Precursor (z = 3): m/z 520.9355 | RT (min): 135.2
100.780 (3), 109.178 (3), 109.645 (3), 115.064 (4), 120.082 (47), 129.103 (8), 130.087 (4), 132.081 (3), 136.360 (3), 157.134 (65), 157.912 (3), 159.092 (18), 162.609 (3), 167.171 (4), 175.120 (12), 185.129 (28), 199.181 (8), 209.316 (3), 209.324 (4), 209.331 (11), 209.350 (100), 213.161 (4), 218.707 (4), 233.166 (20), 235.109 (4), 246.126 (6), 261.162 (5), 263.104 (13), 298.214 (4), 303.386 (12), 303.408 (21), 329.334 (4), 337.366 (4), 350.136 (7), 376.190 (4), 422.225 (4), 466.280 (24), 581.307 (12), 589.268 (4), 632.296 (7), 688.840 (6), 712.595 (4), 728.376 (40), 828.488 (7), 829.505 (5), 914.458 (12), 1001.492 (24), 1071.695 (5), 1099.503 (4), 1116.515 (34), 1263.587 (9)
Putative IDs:
  ALIFDSWFDKYR (near certain)
Elemental formula: C76H105N17O19 | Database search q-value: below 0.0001 | Order not fixed by the main ion series: A1-L2, K10-Y11
Explained peaks:
y_1 175.120
y_3 466.280
y_4 581.307
y_5 728.376
y_6 914.458
y_7 1001.492
y_8 1116.515
y_9 1263.587
y_9++ 632.296
y_10++ 688.840
b_2 185.129
b_3 298.214
a_2 157.134
int(IF-CO) 233.166
int(FD-CO) 235.109
int(IF) 261.162
int(FD) 263.104
int(FDS) 350.136
int(IFD) 376.190
imm F 120.082
imm W 159.092

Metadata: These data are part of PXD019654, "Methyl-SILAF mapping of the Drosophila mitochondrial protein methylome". Sample source (organism): Drosophila melanogaster. enzyme=trypsin. Peptide fragmentation: HCD.